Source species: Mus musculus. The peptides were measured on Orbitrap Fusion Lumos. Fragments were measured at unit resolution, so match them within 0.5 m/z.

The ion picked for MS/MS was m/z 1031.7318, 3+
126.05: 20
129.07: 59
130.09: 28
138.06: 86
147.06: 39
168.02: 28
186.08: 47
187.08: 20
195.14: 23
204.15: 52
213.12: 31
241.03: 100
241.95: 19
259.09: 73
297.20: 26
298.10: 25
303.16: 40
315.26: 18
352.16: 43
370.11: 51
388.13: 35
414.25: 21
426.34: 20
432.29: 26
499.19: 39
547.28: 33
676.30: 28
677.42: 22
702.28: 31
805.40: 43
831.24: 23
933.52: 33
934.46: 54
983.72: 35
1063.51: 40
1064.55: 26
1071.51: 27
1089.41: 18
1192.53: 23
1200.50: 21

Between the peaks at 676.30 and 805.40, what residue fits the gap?
A difference of 129.10 is observed; it matches glutamate (E), residue mass 129.04.

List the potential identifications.
  [-18.0106]-EEEEEGEKEEEEEGQEEEEEEDEGVK	99%

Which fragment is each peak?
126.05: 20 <?>
129.07: 59 <y(1)-H2O>
130.09: 28 <?>
138.06: 86 <?>
147.06: 39 <y(1)>
168.02: 28 <?>
186.08: 47 <?>
187.08: 20 <?>
195.14: 23 <?>
204.15: 52 <?>
213.12: 31 <a(2)>
241.03: 100 <b(2)>
241.95: 19 <?>
259.09: 73 <?>
297.20: 26 <?>
298.10: 25 <?>
303.16: 40 <y(3)>
315.26: 18 <?>
352.16: 43 <b(3)-H2O>
370.11: 51 <b(3)>
388.13: 35 <?>
414.25: 21 <y(4)-H2O>
426.34: 20 <?>
432.29: 26 <y(4)>
499.19: 39 <b(4)>
547.28: 33 <y(5)>
676.30: 28 <y(6)>
677.42: 22 <?>
702.28: 31 <?>
805.40: 43 <y(7)>
831.24: 23 <?>
933.52: 33 <?>
934.46: 54 <y(8)>
983.72: 35 <?>
1063.51: 40 <y(9)>
1064.55: 26 <y(9) isotope>
1071.51: 27 <b(9)>
1089.41: 18 <?>
1192.53: 23 <y(10)>
1200.50: 21 <b(10)>